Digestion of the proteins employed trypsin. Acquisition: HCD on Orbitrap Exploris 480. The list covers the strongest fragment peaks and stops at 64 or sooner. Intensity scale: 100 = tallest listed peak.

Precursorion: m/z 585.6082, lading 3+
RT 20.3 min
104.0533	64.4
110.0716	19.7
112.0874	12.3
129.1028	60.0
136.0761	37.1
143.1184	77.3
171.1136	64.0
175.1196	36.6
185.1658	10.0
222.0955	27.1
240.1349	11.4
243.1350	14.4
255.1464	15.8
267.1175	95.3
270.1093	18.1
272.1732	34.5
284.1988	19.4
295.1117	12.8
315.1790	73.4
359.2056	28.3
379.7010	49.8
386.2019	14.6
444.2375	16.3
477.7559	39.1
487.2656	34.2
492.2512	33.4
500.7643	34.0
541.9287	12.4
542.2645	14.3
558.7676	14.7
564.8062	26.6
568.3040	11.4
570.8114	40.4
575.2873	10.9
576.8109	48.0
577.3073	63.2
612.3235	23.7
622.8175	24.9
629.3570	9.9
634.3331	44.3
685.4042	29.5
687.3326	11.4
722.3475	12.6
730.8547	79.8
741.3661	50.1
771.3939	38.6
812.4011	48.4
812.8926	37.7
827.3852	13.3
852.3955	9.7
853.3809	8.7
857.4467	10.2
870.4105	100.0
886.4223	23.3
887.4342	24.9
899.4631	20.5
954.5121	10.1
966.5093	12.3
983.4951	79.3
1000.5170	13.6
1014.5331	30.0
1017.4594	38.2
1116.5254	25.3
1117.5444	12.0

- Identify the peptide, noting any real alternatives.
  MYSEKVMDHFTNPR
Posterior probability: 0.99

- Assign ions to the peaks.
    175.1196 y1
  272.1732 y2
  487.2656 y4
  634.3331 y5
  771.3939 y6
  386.2019 y6^2
  886.4223 y7
  1017.4594 y8
  1116.5254 y9
  558.7676 y9^2
  622.8175 y10^2
  687.3326 y11^2
  730.8547 y12^2
  541.9287 y13^3
  295.1117 b2
  255.1464 y2-17
  722.3475 y12-17^2
  267.1175 a2
  104.0533 M immonium
  110.0716 H immonium
  112.0874 R-17 immonium
  136.0761 Y immonium
  542.2645 y13^3+i